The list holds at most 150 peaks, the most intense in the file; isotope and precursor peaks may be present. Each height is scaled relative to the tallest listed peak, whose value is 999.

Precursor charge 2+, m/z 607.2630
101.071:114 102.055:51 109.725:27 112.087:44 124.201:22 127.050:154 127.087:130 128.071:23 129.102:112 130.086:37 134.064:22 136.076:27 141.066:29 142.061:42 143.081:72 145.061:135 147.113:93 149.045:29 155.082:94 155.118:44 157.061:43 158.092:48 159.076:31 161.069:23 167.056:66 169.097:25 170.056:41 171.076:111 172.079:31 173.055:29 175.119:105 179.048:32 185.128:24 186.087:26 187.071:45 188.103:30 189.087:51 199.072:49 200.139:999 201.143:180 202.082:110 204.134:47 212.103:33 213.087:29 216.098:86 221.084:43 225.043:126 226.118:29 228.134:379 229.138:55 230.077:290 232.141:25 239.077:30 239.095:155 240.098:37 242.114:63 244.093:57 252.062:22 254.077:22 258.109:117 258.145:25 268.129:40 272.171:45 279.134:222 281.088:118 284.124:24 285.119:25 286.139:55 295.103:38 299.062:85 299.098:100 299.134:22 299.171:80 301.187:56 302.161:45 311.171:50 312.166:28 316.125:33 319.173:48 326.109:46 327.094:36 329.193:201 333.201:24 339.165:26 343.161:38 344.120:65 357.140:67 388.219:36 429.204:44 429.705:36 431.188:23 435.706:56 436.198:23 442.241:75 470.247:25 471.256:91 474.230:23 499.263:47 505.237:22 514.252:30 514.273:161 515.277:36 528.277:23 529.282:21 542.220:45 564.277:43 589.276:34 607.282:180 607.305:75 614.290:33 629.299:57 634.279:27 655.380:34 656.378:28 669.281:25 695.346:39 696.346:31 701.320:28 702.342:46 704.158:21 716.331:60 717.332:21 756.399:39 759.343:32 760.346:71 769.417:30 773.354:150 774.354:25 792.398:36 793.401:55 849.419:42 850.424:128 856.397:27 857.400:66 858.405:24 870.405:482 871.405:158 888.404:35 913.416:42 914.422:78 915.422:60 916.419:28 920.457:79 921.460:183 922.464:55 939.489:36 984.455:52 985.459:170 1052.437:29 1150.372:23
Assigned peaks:
101.07,immonium Q
112.09,immonium R-NH3
145.06,a1
158.09,y1-NH3
173.06,b1
175.12,y1
202.08,a2
230.08,b2
232.14,y2
242.11,int(PGS)
312.17,y3-NH3
316.13,a3
326.11,b3-H2O
327.09,b3-NH3
329.19,y3
344.12,b3
357.14,int(PGSD)
435.71,y9++
514.27,y5
515.28,y5 M+1
542.22,int(PGSDGQ)
629.30,y6
716.33,y7
717.33,y7 M+1
773.35,y8
774.35,y8 M+1
870.41,y9
871.41,y9 M+1
984.46,y10
Matches:
1. [+57.0215]-DGNPGSDGQPGR (moderate, 80%)
Precursor neutral mass: 1212.511 Da

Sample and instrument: Organisms in this study: Homo sapiens and Mus musculus. The sample: strain: HEp3; material: tumor xenograft; health: head and neck squamous cell carcinoma; tumor state: dormant; extract: decellularized ECM-enriched insoluble fraction. Digestion protease: trypsin. For these measurements the instrument was LTQ Orbitrap Velos.